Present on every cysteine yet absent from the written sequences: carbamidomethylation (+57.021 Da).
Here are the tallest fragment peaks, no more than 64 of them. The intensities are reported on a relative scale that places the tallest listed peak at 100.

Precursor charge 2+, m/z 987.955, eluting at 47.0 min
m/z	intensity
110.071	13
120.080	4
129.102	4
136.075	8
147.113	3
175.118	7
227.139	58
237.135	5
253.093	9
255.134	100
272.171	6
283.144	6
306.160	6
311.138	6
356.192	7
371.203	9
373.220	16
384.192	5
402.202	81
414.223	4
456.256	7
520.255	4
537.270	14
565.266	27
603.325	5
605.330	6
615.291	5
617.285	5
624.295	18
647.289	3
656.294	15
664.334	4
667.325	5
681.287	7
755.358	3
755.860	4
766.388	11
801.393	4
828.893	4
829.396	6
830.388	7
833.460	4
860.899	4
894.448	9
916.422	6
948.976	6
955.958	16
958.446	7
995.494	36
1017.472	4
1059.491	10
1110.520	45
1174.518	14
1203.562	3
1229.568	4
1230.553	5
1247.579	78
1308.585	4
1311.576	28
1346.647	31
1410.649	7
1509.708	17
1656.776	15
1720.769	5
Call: [Delta:H(2)C(2)]-EVFYVHDTQYFM[Oxidation]PTR
Confidence in the match: 0.85
Modifications: an acetaldehyde adduct on the N-terminus and oxidation on M12
Calculated mass: 1973.8982 Da
Intensity explained: 90%
Bonds covered: 12 of 14
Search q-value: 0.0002
Neutral mass: 1973.895 Da
What each peak is: 110.071 is Imm-H, 120.080 is Imm-F, 136.075 is Imm-Y, 175.118 is y1, 227.139 is a2, 237.135 is int VH, 253.093 is int HD, 255.134 is b2, 283.144 is int FY-28, 311.138 is int FY, 356.192 is y3-17, 373.220 is y3, 384.192 is b3-18, 402.202 is b3, 456.256 is y4-64, 520.255 is y4, 537.270 is a4, 565.266 is b4, 603.325 is y5-64, 624.295 is y10-64(2+), 647.289 is y10-18(2+), 656.294 is y10(2+), 664.334 is b5, 667.325 is y5, 766.388 is y6-64, 801.393 is b6, 828.893 is y13-64(2+), 829.396 is y13-64(2+) M+1, 830.388 is y6, 860.899 is y13(2+), 894.448 is y7-64, 916.422 is b7, 955.958 is prec-64(2+), 958.446 is y7, 995.494 is y8-64, 1017.472 is b8, 1059.491 is y8, 1110.520 is y9-64, 1174.518 is y9, 1247.579 is y10-64, 1308.585 is b10, 1311.576 is y10, 1346.647 is y11-64, 1410.649 is y11, 1509.708 is y12-64, 1656.776 is y13-64, 1720.769 is y13

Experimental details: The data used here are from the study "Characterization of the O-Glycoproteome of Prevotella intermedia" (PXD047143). The sample material stems from Prevotella intermedia ATCC 25611 = DSM 20706. Recorded for this sample: strain: ATCC 25611. Protein cleavage by trypsin. These spectra were measured on Orbitrap Fusion Lumos.